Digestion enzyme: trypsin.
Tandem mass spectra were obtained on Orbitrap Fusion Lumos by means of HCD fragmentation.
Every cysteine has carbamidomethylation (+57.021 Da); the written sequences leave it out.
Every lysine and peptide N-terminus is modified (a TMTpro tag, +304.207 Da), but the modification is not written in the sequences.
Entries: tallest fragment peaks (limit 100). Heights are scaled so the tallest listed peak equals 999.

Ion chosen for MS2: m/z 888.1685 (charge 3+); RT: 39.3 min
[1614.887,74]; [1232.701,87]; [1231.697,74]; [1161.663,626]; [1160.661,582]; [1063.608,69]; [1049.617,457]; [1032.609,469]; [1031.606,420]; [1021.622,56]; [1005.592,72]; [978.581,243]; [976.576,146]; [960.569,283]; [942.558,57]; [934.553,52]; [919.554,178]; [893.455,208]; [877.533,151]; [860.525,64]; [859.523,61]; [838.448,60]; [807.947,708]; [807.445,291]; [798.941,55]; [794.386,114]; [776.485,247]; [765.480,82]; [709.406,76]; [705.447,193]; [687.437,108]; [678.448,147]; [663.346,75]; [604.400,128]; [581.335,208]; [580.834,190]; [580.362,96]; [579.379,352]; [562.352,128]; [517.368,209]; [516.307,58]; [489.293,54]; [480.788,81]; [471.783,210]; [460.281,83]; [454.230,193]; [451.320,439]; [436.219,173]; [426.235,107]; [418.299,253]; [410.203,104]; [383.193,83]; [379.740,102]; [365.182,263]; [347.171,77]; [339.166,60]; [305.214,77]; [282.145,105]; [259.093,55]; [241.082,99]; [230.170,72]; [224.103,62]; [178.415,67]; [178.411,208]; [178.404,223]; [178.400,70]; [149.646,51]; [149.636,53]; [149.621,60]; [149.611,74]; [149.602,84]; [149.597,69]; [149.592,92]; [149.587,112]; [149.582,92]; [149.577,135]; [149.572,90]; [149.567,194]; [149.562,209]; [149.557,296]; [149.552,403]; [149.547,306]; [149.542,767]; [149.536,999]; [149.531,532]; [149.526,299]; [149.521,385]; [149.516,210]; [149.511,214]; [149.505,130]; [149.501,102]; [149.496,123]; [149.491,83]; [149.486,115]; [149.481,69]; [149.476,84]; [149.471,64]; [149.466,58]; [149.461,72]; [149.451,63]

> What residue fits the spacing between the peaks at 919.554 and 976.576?
A difference of 57.022 is observed; it matches glycine (G), residue mass 57.021.

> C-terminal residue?
Lysine, i.e. K.

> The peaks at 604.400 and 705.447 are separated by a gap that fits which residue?
The residue matching the gap of 101.047 is threonine (T), residue mass 101.048.

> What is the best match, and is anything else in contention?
{"LVSTATTAPPSTAPSGPGSVQK": "high"}

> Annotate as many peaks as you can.
282.145 (int. PPS); 305.214 (intact tag); 339.166 (int. PSGP); 383.193 (int. PPST); 418.299 (b1); 451.320 (y1); 454.230 (int. PPSTA); 460.281 (y6(2+)); 517.368 (b2); 562.352 (y2-17); 579.379 (y2); 580.834 (y9(2+)); 581.335 (y9(2+) isotope); 604.400 (b3); 678.448 (y3); 687.437 (b4-18); 705.447 (b4); 765.480 (y4); 776.485 (b5); 807.445 (y14(2+)); 859.523 (b6-18); 860.525 (b6-18 isotope); 877.533 (b6); 919.554 (y6); 960.569 (b7-18); 976.576 (y7); 978.581 (b7); 1021.622 (a8); 1031.606 (b8-18); 1032.609 (b8-18 isotope); 1049.617 (b8); 1063.608 (y8); 1160.661 (y9); 1161.663 (y9 isotope); 1231.697 (y10); 1232.701 (y10 isotope)

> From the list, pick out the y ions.
y1, y2, y3, y4, y6, y7, y8, y9, y10 and y14.

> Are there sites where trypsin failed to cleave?
The peptide contains none.